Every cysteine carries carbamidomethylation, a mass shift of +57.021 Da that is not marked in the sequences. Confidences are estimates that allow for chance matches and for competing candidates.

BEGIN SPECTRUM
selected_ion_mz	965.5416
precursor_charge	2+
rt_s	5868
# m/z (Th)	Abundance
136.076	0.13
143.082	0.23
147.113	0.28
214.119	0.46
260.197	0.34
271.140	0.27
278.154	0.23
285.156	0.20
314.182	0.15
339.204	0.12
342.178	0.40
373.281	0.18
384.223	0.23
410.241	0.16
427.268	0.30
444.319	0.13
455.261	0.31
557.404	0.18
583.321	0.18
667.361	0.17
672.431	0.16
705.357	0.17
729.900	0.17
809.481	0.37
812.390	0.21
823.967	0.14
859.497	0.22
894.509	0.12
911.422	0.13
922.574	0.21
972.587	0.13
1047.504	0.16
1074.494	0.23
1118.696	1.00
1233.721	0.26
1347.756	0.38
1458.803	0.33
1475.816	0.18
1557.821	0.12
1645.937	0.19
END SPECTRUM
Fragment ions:
y(1) +K	147.113
y(2) +L	260.197
y(3) +L	373.281
y(4) +A	444.319
y(5) +L	557.404
y(6) +D	672.431
y(7) +H	809.481
y(8) +L	922.574
y(10) +PV	1118.696
y(11) +D	1233.721
y(12) +N	1347.756
y(13) +Q	1475.816
y(15) +GL	1645.937
y(17)(2+) +AA	894.509
b(2) +AA	143.082
b(3) +A	214.119
b(4) +A	285.156
b(5) +G	342.178
b(6) +L	455.261
b(7) +Q	583.321
b(9) +ND	812.390
y(13)-17	1458.803
y(13)-17(2+)	729.900
a(5)	314.182
a(6)	427.268
int(AAAG)	271.140
Peptide matches: {"AAAAGLQNDPVLHDLALLK": "99%"}
Mods: none
Chemical formula: C86H144N24O26
Calculated monoisotopic mass: 1929.0684 Da
Matched intensity: 75%
Protein match: Ancillary SecYEG translocon subunit/Cell division coordinator CpoB TPR domain-containing protein (Pden_2425, A1B4R8)
Position in protein: 130-148
Organism: Paracoccus denitrificans

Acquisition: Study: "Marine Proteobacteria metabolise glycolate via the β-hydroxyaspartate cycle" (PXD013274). Material from Paracoccus denitrificans PD1222 was analysed. Protein digestion was performed with trypsin. Tandem mass spectra were obtained on Q Exactive.